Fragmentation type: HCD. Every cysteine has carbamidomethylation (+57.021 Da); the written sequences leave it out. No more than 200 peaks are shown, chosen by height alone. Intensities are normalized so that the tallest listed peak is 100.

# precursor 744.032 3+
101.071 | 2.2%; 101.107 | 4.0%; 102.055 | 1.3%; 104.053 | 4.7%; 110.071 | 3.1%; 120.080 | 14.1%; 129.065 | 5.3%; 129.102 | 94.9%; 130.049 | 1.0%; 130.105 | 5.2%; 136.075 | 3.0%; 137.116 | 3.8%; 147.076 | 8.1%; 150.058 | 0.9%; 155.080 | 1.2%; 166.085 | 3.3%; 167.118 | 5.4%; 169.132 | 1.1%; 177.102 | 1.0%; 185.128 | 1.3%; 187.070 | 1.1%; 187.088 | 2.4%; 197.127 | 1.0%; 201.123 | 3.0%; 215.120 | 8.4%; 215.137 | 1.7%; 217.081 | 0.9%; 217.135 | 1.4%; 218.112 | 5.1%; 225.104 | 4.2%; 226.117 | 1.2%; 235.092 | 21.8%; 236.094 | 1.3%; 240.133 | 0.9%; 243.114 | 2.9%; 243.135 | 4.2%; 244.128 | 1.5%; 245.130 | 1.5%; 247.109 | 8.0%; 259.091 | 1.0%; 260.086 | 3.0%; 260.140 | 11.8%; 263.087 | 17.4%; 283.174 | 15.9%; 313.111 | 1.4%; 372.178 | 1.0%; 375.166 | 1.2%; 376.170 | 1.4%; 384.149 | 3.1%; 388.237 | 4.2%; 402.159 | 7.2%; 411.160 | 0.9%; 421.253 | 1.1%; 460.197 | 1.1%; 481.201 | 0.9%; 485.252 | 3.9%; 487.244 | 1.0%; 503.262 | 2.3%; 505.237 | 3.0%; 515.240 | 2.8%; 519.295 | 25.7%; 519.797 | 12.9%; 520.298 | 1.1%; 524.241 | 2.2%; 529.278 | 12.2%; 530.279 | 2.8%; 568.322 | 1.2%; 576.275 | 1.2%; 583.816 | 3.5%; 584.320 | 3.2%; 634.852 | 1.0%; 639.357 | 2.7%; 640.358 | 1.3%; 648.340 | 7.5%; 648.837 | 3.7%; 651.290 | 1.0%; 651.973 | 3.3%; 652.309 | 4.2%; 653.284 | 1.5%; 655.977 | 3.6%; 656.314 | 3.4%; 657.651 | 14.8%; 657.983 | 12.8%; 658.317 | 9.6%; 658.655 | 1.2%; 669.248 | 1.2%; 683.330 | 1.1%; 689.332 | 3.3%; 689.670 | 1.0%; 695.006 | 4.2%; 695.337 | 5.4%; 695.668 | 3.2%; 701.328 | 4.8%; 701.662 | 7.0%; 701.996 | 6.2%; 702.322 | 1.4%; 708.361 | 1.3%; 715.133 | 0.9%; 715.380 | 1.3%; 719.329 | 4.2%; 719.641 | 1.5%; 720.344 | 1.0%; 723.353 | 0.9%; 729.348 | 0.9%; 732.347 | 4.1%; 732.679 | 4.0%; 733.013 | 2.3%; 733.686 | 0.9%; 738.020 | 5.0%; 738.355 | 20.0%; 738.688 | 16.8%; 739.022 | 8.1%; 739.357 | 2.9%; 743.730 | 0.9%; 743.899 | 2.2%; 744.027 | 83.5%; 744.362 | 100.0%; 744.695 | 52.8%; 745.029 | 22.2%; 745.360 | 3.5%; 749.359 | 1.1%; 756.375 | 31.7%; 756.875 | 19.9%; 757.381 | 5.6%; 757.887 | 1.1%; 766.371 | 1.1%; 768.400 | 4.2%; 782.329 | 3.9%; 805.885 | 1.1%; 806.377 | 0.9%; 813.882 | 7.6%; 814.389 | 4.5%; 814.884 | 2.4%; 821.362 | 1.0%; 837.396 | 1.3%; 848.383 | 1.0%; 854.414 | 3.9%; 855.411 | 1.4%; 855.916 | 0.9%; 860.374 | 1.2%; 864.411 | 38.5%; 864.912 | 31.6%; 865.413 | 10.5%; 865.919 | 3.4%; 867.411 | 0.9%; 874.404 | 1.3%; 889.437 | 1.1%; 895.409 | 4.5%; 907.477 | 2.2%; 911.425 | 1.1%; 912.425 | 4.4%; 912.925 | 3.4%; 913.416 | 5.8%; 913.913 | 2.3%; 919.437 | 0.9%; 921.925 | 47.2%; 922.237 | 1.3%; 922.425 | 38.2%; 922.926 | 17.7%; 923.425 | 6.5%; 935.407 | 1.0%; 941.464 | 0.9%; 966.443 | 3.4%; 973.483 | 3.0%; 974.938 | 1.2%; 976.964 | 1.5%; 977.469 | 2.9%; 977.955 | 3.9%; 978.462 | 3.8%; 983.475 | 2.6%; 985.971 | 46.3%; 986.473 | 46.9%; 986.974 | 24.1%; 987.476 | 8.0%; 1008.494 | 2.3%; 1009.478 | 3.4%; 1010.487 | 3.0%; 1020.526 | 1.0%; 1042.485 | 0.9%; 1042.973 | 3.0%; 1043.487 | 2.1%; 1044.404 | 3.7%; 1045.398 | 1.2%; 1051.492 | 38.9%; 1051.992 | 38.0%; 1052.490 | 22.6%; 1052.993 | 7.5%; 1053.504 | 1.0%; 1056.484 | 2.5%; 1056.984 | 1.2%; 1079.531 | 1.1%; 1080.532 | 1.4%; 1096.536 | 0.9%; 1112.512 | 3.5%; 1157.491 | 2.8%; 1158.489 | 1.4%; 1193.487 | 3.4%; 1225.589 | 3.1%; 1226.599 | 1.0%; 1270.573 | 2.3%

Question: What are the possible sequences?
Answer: KMKDTDSEEEIREAFRVF (confidence 0.99)

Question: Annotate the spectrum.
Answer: 101.107 a1, 102.055 imm E, 104.053 imm M, 120.080 imm F, 166.085 y1, 215.137 internal EI-CO, 217.081 internal DT, 243.114 b2-NH3, 243.135 internal EI, 244.128 internal KD, 259.091 internal EE, 260.140 b2, 375.166 internal MKD, 388.237 b3, 421.253 y3, 485.252 b4-H2O, 503.262 b4, 519.295 y8++, 519.797 y8++ iso1, 520.298 y8++ iso2, 568.322 y4, 583.816 y9++, 584.320 y9++ iso1, 639.357 y5, 640.358 y5 iso1, 648.340 y10++, 648.837 y10++ iso1, 657.651 y16+++, 657.983 y16+++ iso1, 658.317 y16+++ iso2, 658.655 y16+++ iso3, 701.328 b6-H2O, 719.329 b6, 738.020 prec-H2O+++, 738.355 prec-NH3+++, 738.688 prec-NH3+++ iso1, 739.022 prec-NH3+++ iso2, 739.357 prec-NH3+++ iso3, 744.027 prec+++, 744.362 prec+++ iso1, 744.695 prec+++ iso2, 745.029 prec+++ iso3, 756.375 y12++, 756.875 y12++ iso1, 757.381 y12++ iso2, 757.887 y12++ iso3, 768.400 y6, 813.882 y13++, 814.389 y13++ iso1, 814.884 y13++ iso2, 864.411 y14++, 864.912 y14++ iso1, 865.413 y14++ iso2, 865.919 y14++ iso3, 907.477 y7-NH3, 913.416 y15-NH3++, 913.913 y15-NH3++ iso1, 921.925 y15++, 922.425 y15++ iso1, 922.926 y15++ iso2, 923.425 y15++ iso3, 935.407 b8, 976.964 y16-H2O++, 977.469 y16-H2O++ iso1, 985.971 y16++, 986.473 y16++ iso1, 986.974 y16++ iso2, 987.476 y16++ iso3, 1042.485 y17-H2O++, 1042.973 y17-NH3++, 1051.492 y17++, 1051.992 y17++ iso1, 1052.490 y17++ iso2, 1052.993 y17++ iso3, 1193.487 b10